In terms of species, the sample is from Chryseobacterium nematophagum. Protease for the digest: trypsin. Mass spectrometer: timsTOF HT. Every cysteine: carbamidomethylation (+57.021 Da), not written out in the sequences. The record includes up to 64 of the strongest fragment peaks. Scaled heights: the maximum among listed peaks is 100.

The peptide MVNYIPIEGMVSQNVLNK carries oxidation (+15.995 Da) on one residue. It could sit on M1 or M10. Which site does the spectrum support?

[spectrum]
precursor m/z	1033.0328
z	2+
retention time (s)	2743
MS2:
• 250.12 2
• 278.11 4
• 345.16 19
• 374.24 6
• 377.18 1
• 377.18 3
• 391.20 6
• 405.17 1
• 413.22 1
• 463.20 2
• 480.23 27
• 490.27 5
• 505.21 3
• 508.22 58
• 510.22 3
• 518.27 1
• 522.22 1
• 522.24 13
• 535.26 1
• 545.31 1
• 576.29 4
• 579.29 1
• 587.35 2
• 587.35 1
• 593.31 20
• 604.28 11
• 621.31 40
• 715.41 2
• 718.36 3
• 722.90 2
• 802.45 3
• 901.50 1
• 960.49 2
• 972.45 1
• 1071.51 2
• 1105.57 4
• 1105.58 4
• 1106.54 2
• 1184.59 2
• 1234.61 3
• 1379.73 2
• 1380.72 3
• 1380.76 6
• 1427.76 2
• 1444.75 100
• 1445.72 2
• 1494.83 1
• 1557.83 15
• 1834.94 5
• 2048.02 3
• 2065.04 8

The site is M10, and the peptide is written MVNYIPIEGM(ox)VSQNVLNK. Agreement with b4+ at 508.22, b5+ at 621.31 and y13+ at 1444.75 is found for M10 but not for M1.

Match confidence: 99%
Annotated peaks: y3+ 374.24 | y5+ 587.35 | y6+ 715.41 | y7+ 802.45 | y8+ 901.50 | y10+ 1105.57 | y11+ 1234.61 | y13+ 1444.75 | y14+ 1557.83 | y16+ 1834.94 | b3+ 345.16 | b4+ 508.22 | b5+ 621.31 | b6+ 718.36 | b8+ 960.49 | y13-CH4SO+ 1380.76 | b5-NH3+ 604.28 | a4+ 480.23 | a5+ 593.31 | parent+ 2065.04 | internal NY-CO 250.12 | internal NY 278.11 | internal VNY 377.18 | internal NYI 391.20 | internal VNYI 490.27